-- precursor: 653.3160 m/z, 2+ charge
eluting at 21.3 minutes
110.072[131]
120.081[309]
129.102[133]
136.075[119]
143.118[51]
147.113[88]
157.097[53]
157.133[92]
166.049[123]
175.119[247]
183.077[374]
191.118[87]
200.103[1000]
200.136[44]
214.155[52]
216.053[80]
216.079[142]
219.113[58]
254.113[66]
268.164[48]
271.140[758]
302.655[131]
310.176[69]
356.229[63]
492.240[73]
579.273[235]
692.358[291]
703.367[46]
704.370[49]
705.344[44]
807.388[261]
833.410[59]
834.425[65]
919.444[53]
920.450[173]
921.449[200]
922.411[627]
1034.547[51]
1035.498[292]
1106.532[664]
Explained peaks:
y1: 175.12
y4: 492.24
y5: 579.27
y6: 692.36
y7: 807.39
y8: 922.41
y9: 1035.50
y10: 1106.53
b2: 200.10
b3: 271.14
b2-NH3: 183.08
b3-NH3: 254.11
Peptide candidates:
1. AQAIDDLSTSER 99%
PTMs: none
Calculated monoisotopic mass: 1304.6208 Da
Precursor error: -2.6 ppm
Bonds covered: 8 of 11
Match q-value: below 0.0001
Precursor neutral mass: 1304.617 Da
Residues the ladder does not order: A1-Q2, T9-E11

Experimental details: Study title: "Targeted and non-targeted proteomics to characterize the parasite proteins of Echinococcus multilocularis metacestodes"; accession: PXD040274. The sample originates from Echinococcus multilocularis. Sample details: material: metacestode vesicle tissue; method: nanoLC C18, Q Exactive, data-dependent label-free. Digestion enzyme: trypsin. Fragmentation was carried out by HCD.